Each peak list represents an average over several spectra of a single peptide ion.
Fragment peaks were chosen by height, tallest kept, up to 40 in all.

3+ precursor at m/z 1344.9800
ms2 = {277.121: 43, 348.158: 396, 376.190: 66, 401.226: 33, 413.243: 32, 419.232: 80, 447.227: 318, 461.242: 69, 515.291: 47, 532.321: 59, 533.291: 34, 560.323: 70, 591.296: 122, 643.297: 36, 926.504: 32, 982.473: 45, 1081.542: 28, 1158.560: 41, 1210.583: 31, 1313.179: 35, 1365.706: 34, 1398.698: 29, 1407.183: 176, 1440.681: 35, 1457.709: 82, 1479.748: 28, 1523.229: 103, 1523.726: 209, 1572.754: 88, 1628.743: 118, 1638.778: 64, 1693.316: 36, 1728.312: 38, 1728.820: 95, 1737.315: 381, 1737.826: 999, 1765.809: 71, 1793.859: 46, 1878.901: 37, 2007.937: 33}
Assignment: AFEVLPTMVMTPYAAFQKELHGMTEEVYLDEMVGR (0.90)
Modifications: none | Monoisotopic mass: 4031.9181 Da | Explained intensity: 87% | Protein match: Inducible lysine decarboxylase (cadA, P0A9H3) | Protein positions: 609-643 | Protein's organism: Escherichia coli | Residues whose order the peaks leave open: A1-E3, P6-M8, P12-K18, G22-M23, T24-E25, Y28-D30, E31-R35
Annotated peaks: {"277.121": "internal FE", "348.158": "b3", "376.190": "internal FEV", "419.232": "a4", "447.227": "b4", "532.321": "a5", "560.323": "b5", "591.296": "y5", "982.473": "y8", "1081.542": "y9", "1210.583": "y10", "1407.183": "y24++", "1440.681": "y12", "1457.709": "y25++", "1523.229": "y26++", "1523.726": "y26++ 13C", "1572.754": "y27++", "1628.743": "y14", "1728.312": "y30-H2O++", "1728.820": "y30-NH3++", "1737.315": "y30++", "1737.826": "y30++ 13C", "1765.809": "y15", "1793.859": "y31++", "1878.901": "y16", "2007.937": "y17"}

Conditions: Sample: Escherichia coli. Precursor fragmentation: HCD.